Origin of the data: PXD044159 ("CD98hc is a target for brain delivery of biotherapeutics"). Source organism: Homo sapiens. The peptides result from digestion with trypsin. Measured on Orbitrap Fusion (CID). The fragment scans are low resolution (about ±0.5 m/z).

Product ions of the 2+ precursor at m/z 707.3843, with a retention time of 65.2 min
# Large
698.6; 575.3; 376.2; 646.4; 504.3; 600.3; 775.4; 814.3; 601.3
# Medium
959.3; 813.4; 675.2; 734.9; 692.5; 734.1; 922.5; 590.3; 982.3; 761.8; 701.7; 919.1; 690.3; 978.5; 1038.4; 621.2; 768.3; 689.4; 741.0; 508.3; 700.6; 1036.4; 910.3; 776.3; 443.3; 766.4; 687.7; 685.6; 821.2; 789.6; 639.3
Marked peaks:
- 376.2: y1+ +K(tmt)
- 504.3: y2+ +Q
- 575.3: y3+ +A
- 646.4: y4+ +A
- 775.4: y5+ +E
- 922.5: y6+ +F
- 1036.4: y7+ +N
- 639.3: b5+
- 768.3: b6+ +E
- 910.3: b8+ +AA
- 1038.4: b9+ +Q
- 621.2: b5-H2O+
- 821.2: b7-H2O+
- 698.6: prec-H2O++
- 776.3: y5+ isotope
Candidates, best first:
  YTLNFEAAQK(tmt) [99%]
Chemical formula: C62[13C]4H101N14[15N]O19
Calculated monoisotopic mass: 1412.7503 Da
Matched intensity: 49%
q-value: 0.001
Source protein: Versican core protein (VCAN, P13611)